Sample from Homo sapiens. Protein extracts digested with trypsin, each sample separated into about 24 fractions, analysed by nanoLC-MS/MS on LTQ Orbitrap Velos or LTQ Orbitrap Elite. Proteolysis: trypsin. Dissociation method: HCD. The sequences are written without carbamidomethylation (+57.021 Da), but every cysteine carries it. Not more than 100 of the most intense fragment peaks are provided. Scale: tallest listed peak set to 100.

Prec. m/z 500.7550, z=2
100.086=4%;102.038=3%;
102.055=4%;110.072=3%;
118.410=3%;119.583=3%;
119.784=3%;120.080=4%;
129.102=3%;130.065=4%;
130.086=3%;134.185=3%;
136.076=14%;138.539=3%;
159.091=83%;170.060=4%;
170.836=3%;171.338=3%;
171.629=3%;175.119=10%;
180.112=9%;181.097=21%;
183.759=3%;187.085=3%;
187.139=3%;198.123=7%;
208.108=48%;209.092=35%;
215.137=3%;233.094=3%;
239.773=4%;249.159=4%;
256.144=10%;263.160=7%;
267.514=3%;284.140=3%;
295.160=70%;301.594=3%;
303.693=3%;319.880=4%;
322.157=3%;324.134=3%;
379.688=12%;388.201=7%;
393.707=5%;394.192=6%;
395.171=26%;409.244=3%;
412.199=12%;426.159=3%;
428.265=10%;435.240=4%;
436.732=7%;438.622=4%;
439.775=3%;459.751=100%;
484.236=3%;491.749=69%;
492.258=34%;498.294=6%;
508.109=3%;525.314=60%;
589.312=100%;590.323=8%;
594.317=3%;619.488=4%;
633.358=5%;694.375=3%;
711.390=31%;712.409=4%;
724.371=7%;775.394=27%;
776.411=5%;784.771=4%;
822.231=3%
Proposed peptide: QPWPGIM(ox)R (99%)
PTMs: oxidation on M7; Molecular formula: C45H69N13O11S; Precursor error: -0.6 ppm; Species: Homo sapiens; Residues the ladder does not order: none
Annotated peaks: y5 589.312, immonium W 159.091, y5 2+ 295.160, precursor-H2O 2+ 491.749, y5-CH4SO 525.314, b2-H2O 208.108, b2-NH3 209.092, y4 492.258, y6-CH4SO 711.390, y6 775.394, b3-NH3 395.171, b3 412.199, y6-NH3 2+ 379.688, PW-CO internal 256.144, y1 175.119, y4-CH4SO 428.265, a2 198.123, y7 2+ 436.732, y5-CH4SO 2+ 263.160, y6 2+ 388.201, b3-H2O 394.192, y3 435.240, PW internal 284.140, y2 322.157